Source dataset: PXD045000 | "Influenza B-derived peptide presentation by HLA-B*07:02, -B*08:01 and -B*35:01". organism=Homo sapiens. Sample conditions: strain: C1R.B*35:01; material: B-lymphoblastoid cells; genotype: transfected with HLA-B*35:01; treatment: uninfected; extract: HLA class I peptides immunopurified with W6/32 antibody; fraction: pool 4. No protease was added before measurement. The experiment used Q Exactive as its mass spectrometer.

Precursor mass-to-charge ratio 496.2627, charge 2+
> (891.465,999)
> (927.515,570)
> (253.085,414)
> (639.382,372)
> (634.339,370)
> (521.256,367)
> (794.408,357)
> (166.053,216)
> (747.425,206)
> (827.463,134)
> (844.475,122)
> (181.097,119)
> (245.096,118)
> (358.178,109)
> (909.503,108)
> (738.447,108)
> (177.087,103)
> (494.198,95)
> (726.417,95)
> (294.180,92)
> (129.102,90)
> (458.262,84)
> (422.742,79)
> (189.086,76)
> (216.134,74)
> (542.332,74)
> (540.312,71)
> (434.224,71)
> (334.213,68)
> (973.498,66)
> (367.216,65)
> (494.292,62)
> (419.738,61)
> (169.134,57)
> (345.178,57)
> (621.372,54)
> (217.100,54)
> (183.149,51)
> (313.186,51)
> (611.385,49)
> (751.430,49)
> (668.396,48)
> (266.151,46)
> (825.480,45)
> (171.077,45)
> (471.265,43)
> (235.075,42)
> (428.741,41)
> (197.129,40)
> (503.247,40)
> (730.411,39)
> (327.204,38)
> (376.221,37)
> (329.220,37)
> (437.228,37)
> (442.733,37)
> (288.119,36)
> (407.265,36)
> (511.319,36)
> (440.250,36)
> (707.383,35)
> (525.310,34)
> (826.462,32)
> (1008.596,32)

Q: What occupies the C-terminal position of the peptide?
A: A = alanine.

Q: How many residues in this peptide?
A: Residue count: 9.

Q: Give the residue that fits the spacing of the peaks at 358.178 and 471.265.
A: With a residue mass of 113.084, leucine or isoleucine (L/I) matches the gap of 113.087.

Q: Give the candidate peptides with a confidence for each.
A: M[Oxidation]PILSKESA
Estimated confidence: very strong

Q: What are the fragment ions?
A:
y6	634.34
y5	521.26
y7	747.43
y8	844.48
b2-CH4SO	181.10
b2	245.10
b3	358.18
y2	177.09
b3-CH4SO	294.18
int. LSKE	458.26
y8++	422.74
y4	434.22
int. SKE	345.18
a2	217.10
b7-CH4SO	751.43
int. PILSKE	668.40
b4	471.27
y5-H2O	503.25
int. LSK	329.22
b8-H2O++	442.73
y3-H2O	288.12
b4-CH4SO	407.27
y8-H2O	826.46
Probably mixed in: VPSKNLVSM[Oxidation] (2+, m/z 495.77): y1 166.05, b2 197.13, y2 253.09, b6 639.38, b7 738.45, y7 794.41, b8 825.48, y8 891.47